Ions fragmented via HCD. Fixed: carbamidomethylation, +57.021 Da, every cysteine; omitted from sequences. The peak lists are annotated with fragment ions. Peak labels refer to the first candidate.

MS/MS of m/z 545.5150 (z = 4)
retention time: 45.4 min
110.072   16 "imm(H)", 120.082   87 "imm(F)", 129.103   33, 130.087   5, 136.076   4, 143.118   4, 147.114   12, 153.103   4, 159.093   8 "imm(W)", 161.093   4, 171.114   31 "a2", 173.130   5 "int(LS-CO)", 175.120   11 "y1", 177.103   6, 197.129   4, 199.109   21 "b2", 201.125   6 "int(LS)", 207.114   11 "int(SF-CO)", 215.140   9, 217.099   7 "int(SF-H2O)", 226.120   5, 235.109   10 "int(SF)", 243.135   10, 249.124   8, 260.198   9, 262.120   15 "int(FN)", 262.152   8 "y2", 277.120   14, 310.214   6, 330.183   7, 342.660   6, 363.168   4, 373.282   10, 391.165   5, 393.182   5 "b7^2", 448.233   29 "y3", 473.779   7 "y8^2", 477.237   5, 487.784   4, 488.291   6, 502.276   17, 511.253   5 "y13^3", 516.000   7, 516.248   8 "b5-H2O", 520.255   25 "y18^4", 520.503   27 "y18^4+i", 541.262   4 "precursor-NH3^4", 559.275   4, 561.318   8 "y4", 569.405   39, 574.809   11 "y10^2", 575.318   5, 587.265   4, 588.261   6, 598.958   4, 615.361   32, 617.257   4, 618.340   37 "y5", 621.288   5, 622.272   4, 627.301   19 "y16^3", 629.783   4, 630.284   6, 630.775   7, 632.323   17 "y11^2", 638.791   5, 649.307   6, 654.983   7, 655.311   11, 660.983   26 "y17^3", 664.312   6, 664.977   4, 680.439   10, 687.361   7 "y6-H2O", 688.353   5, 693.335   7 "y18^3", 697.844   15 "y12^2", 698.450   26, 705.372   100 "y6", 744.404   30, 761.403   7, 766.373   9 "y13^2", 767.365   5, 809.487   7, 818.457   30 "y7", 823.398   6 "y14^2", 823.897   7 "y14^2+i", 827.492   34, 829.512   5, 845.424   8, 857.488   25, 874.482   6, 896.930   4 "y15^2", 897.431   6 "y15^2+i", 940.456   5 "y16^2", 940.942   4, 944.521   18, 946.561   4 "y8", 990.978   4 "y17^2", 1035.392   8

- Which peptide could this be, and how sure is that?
  TPTSFNHMDSDKLSGLWSR
How sure: 0.99